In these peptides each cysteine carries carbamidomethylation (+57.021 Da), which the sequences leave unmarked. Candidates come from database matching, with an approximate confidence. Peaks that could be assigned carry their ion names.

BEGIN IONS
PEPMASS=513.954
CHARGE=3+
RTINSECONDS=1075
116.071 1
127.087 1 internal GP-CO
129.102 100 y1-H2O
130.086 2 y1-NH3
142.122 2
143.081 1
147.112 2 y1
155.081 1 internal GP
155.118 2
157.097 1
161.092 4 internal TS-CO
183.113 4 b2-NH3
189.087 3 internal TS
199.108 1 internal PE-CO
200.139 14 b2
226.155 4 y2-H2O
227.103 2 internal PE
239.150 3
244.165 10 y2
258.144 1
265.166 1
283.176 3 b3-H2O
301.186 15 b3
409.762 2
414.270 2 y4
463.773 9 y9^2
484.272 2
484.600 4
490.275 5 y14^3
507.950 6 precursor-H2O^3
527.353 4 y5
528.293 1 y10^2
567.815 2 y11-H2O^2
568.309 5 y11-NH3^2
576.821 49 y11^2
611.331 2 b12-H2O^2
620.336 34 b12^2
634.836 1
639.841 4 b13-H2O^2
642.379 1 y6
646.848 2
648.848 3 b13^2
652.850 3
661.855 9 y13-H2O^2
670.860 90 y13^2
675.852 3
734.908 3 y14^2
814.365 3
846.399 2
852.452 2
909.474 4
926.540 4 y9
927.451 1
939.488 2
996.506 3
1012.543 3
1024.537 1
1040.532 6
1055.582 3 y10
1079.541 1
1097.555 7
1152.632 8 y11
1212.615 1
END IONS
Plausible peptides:
1. AKTSPEGARDLLGPK, 99%
Elemental formula: C66H114N20O22 | Monoisotopic mass: 1538.8417 Da | Backbone bonds with an ion: 12 of 14 | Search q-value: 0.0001 | Protein: LIM domain-binding protein 3 (LDB3, O75112) | Species: Homo sapiens | Neutral mass: 1538.840 Da | Residues the ladder does not order: G7-R9

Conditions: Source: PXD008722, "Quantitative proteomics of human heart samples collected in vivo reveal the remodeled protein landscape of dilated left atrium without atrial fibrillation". Species: Homo sapiens. The sample: material: right atrium biopsy; clinical group: mitral valve regurgitation; fraction: 9. Proteolysis: trypsin. Fragmentation: HCD; instrument: Q Exactive.